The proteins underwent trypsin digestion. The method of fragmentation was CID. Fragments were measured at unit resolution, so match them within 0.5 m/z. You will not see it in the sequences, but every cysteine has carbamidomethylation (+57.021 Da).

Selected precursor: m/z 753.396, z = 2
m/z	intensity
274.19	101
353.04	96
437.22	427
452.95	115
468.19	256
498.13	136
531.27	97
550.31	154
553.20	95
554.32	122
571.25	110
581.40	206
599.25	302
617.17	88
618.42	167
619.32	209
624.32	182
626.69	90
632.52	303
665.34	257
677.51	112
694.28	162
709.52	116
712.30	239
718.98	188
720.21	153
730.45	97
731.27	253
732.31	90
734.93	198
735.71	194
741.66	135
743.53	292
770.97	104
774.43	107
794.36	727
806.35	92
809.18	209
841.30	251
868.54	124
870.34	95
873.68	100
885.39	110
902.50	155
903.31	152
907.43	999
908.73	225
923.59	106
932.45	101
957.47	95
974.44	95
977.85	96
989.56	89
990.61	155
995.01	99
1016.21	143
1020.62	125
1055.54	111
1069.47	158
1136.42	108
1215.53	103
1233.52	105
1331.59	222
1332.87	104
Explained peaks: y2 (274.19); b3-18 (353.04); y3 (437.22); b4-18 (468.19); y4 (550.31); a5 (571.25); b5 (599.25); y10^2 (632.52); y5 (665.34); b6-18 (694.28); b6 (712.30); y6 (794.36); b7 (841.30); y7 (907.43); y8 (1020.62); b9 (1069.47); b10-17 (1215.53); b11 (1331.59)
Peptide: EIQDILEDIYVR
ID confidence: 99%
Modified residues: none
Chemical formula: C67H108N16O23
Intensity explained: 45%
Bonds covered: 9 of 11
Order not shown by the fragments: E1-I2, Q3-D4